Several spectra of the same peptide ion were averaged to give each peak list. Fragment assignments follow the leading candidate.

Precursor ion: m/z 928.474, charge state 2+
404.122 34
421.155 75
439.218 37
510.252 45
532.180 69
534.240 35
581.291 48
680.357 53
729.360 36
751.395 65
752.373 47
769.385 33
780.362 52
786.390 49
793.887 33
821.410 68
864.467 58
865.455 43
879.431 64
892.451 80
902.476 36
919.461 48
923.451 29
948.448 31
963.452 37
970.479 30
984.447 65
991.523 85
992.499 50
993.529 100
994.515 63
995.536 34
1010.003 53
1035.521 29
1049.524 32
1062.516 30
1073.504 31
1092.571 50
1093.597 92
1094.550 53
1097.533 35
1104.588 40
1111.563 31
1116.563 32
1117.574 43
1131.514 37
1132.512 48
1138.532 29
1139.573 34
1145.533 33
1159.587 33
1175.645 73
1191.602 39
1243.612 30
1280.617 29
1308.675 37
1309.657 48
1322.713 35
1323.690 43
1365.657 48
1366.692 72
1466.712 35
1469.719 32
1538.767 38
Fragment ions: 821.410: y7, 892.451: y8, 991.523: y9, 1104.588: y10, 1175.645: y11, 1322.713: y12, 421.155: b3, 534.240: b4, 752.373: b6, 865.455: b7, 1035.521: b9, 1092.571: b10, 1469.719: b13, 919.461: precursor-H2O²⁺
Interpretation: PC(cam)YLFALVAGDFDVLR (99%)
Elemental formula: C87H130N20O23S
Matched intensity: 25%
Species: Escherichia coli
Order taken from the database: P1-Y3, D11-D13, V14-R16

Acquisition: The sample is from Escherichia coli. Frag. method: HCD.